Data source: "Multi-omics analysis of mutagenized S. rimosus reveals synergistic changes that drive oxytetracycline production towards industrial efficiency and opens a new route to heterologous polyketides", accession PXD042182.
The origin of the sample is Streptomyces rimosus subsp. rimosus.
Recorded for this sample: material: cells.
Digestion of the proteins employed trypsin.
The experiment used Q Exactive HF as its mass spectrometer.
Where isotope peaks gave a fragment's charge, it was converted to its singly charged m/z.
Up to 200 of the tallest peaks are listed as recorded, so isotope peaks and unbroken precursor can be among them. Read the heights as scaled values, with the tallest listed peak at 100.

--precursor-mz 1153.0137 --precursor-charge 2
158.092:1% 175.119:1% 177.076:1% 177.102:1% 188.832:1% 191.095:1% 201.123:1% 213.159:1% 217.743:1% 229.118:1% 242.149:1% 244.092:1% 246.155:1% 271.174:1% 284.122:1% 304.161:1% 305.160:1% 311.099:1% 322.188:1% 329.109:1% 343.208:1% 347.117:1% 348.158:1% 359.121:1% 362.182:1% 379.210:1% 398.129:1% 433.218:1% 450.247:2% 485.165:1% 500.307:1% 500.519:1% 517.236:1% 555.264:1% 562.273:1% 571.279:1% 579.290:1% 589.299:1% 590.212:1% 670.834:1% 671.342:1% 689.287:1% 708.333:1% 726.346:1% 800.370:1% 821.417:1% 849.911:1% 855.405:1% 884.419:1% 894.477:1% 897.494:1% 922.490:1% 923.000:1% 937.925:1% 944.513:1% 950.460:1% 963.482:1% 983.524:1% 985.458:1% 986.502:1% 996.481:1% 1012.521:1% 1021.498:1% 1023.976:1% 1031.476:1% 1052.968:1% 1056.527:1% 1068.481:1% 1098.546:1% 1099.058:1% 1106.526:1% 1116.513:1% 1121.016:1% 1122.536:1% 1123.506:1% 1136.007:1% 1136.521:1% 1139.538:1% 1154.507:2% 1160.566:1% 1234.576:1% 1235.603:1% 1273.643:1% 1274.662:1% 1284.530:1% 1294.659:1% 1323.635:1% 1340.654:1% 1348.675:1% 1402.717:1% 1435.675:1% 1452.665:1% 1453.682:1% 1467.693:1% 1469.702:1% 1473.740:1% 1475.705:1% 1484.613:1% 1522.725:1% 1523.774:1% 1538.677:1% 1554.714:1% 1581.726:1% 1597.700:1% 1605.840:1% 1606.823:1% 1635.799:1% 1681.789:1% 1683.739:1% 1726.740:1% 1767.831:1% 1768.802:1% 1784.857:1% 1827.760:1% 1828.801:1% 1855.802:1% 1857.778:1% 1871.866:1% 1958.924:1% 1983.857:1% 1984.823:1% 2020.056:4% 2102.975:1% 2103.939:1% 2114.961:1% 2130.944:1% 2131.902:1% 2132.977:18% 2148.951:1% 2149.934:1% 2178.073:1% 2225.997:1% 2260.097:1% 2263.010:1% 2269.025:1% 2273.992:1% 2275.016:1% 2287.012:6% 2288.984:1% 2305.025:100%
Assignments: 175.119 [y1 +R], 322.188 [y2 +F], 379.210 [y3 +G], 450.247 [y4 +A], 579.290 [y5 +E], 708.333 [y6 +E], 821.417 [y7 +I], 950.460 [y8 +E], 1021.498 [y9 +A], 589.299 [y10^2+ +R], 1340.654 [y11 +Y], 670.834 [y11^2+], 1469.702 [y12 +E], 1784.857 [y15 +SVE], 1871.866 [y16 +S], 1958.924 [y17 +S], 2132.977 [y19 +SS], 347.117 [b4], 1284.530 [b12], 1484.613 [b14 +AE], 1597.700 [b15 +I], 1726.740 [b16 +E], 1855.802 [b17 +E], 1983.857 [b19 +AG], 158.092 [y1-17], 305.160 [y2-17], 362.182 [y3-17], 433.218 [y4-17], 1160.566 [y10-17], 1323.635 [y11-17], 726.346 [y12-18^2+], 1581.726 [y13-17], 1767.831 [y15-17], 884.419 [y15-17^2+], 2114.961 [y19-18], 329.109 [b4-18], 590.212 [b7-18], 2305.025 [parent], 671.342 [y11^2+ M+1]
Potential peptides:
- GDSSSSSVEEYRAEIEEAGFR	probable
PTMs: none | Theoretical neutral mass: 2304.0142 Da | Mass error: -0.6 ppm | Intensity explained: 82% | Cleavages seen: 16 of 20 | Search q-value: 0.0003 | Order not shown by the fragments: G1-D2, S7-E9